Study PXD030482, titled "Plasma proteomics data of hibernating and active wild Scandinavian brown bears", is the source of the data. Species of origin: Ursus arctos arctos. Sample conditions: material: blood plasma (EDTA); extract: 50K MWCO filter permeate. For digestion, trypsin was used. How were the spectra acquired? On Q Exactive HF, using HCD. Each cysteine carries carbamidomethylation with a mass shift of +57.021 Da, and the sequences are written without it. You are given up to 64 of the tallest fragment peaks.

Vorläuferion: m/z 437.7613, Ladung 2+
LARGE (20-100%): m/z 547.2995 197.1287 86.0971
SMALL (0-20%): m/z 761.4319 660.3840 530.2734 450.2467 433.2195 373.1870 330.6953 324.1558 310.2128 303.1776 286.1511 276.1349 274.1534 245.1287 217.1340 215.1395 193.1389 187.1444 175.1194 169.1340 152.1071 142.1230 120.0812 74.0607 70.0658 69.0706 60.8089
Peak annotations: immonium P 70.0658; immonium T 74.0607; immonium L/I 86.0971; immonium F 120.0812; y1+ 175.1194; a2+ 187.1444; b2-H2O+ 197.1287; b2+ 215.1395; PF-CO internal 217.1340; PF internal 245.1287; y4++ 274.1534; FQ internal 276.1349; y2-NH3+ 286.1511; y2+ 303.1776; b3-H2O+ 310.2128; y5++ 330.6953; PFQ internal 373.1870; y3-NH3+ 433.2195; y3+ 450.2467; y4-NH3+ 530.2734; y4+ 547.2995; y5+ 660.3840; y6+ 761.4319
Candidates: {"ITIPFQR": "99%"}
Formula: C41H67N11O10
Precursor error: +0.9 ppm
Neutral mass: 873.508 Da
Order not shown by the fragments: none